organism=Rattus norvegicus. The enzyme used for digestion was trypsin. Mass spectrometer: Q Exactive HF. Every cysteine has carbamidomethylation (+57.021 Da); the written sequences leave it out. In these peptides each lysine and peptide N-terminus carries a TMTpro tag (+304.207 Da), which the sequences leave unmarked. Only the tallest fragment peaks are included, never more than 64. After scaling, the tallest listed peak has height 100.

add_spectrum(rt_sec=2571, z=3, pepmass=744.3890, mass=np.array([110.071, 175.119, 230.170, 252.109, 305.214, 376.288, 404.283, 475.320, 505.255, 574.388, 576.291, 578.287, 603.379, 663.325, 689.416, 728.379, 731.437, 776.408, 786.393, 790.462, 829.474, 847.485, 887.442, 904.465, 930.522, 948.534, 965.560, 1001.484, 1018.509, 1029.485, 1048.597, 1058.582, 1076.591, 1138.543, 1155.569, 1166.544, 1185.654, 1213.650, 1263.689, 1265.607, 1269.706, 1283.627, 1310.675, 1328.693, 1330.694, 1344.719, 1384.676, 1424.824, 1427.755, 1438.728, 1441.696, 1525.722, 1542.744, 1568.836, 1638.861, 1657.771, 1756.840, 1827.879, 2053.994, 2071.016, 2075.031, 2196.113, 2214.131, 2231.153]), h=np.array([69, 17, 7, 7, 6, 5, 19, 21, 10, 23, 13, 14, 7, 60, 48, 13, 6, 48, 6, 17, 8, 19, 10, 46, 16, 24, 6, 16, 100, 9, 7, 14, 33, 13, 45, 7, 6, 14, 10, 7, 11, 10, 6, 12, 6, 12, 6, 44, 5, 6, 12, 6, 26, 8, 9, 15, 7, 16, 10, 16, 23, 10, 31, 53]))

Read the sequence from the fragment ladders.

Neutral precursor mass: 2230.145 Da, from m/z 744.3890 at charge 3+.

Here is the y series, read from the C-terminus and starting from water plus a proton (19.018):
y1 175.119: +156.101 = R
y(n) 505.255: +330.136 = an unresolved gap
y(n) 576.291: +71.036 = A
y(n) 663.325: +87.034 = S
y(n) 776.408: +113.083 = L/I
y(n) 904.465: +128.057 = Q
y(n) 1018.509: +114.044 = N
y(n) 1155.569: +137.060 = H
y(n) 1283.627: +128.058 = Q
y(n) 1384.676: +101.049 = T
y(n) 1441.696: +57.020 = G
y(n) 1542.744: +101.048 = T
y(n) 1657.771: +115.027 = D
y(n) 1756.840: +99.069 = V
y(n) 1827.879: +71.039 = A
What remains between the final y ion and the whole peptide (MH+)? 403.27 = V with the terminal +304.21

b series read N-terminus first; origin at a proton (1.007):
b1 404.283: +403.276 = V with the terminal +304.21
b2 475.320: +71.037 = A
b3 574.388: +99.068 = V
b4 689.416: +115.028 = D
b5 790.462: +101.046 = T
b6 847.485: +57.023 = G
b7 948.534: +101.049 = T
b8 1076.591: +128.057 = Q
b9 1213.650: +137.059 = H
b(n) 1568.836: +355.186 = an unresolved gap

The steps fix VAVDTGTQHNQLSA[330.136 Da]R, where a mass stands for residues that they leave open. Any L could be I.

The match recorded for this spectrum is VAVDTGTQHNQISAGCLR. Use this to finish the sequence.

GC[+57.0215]L weighs 330.136, for the gap of 330.136.
Calculated mass 2230.145 Da; observed 2230.145 Da.

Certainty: confident
Annotation: 110.071 is imm(H), 175.119 is y1+, 252.109 is internal-HN, 305.214 is whole tag, 376.288 is a1+, 404.283 is b1+, 475.320 is b2+, 505.255 is y4+, 574.388 is b3+, 576.291 is y5+, 578.287 is y10++, 663.325 is y6+, 689.416 is b4+, 728.379 is b11++, 776.408 is y7+, 790.462 is b5+, 829.474 is b6-H2O+, 847.485 is b6+, 887.442 is y8-NH3+, 904.465 is y8+, 930.522 is b7-H2O+, 948.534 is b7+, 1001.484 is y9-NH3+, 1018.509 is y9+, 1048.597 is a8+, 1058.582 is b8-H2O+, 1076.591 is b8+, 1138.543 is y10-NH3+, 1155.569 is y10+, 1185.654 is a9+, 1213.650 is b9+, 1265.607 is y11-H2O+, 1283.627 is y11+, 1310.675 is b10-NH3+, 1384.676 is y12+, 1438.728 is b11-NH3+, 1441.696 is y13+, 1525.722 is y14-NH3+, 1542.744 is y14+, 1568.836 is b12+, 1657.771 is y15+, 1756.840 is y16+, 1827.879 is y17+, 2231.153 is precursor+